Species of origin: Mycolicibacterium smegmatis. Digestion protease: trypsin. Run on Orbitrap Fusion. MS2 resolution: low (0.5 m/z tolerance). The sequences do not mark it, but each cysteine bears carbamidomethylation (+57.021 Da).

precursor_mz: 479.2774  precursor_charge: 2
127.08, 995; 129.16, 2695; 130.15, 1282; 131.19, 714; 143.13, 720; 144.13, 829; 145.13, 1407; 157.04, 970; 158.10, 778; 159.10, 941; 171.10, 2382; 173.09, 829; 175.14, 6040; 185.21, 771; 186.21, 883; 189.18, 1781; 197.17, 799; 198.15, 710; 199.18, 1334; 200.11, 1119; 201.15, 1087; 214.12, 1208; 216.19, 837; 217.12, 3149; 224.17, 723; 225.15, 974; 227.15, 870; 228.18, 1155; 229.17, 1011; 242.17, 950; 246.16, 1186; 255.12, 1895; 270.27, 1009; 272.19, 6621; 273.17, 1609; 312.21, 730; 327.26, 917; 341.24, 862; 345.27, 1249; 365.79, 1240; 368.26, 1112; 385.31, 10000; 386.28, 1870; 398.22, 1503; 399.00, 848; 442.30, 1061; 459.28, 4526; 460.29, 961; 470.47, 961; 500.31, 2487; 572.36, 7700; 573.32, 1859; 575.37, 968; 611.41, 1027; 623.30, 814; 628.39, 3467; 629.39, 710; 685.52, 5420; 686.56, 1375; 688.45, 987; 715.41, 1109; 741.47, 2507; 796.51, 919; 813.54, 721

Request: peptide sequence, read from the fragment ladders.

The precursor at m/z 479.2774, charge 2+, has a neutral mass of 956.540 Da.

Beginning at water plus a proton (19.018), read the y ions from the C-terminus:
y1 175.14: +156.12 = R
y2 246.16: +71.02 = A
y3 345.27: +99.11 = V
y4 459.28: +114.01 = N
y5 572.36: +113.08 = L/I
y6 685.52: +113.16 = L/I
y7 813.54: +128.02 = K/Q
From the last y ion to the intact peptide (MH+): 144.01 = maybe G + S; order not shown

From the N-terminus, the b series, with one proton (1.007) as its origin:
b2 145.13: +144.12 = maybe G + S; order not shown
b3 273.17: +128.04 = K/Q

From these steps alone: {144.12}(K/Q)LLNVAR. Any L could be I.

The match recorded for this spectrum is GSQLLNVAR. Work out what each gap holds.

The gap of 144.12 is GS, calculated 144.053.
The whole peptide comes to 956.540 Da, against 956.540 measured.

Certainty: 99%
Marked peaks: [(127.08, "b2-H2O"), (145.13, "b2"), (175.14, "y1"), (228.18, "y2-H2O"), (246.16, "y2"), (255.12, "b3-H2O"), (273.17, "b3"), (327.26, "y3-H2O"), (345.27, "y3"), (368.26, "b4-H2O"), (459.28, "y4"), (460.29, "y4 isotope"), (470.47, "precursor-H2O 2+"), (572.36, "y5"), (573.32, "y5 isotope"), (685.52, "y6"), (686.56, "y6 isotope"), (796.51, "y7-NH3"), (813.54, "y7")]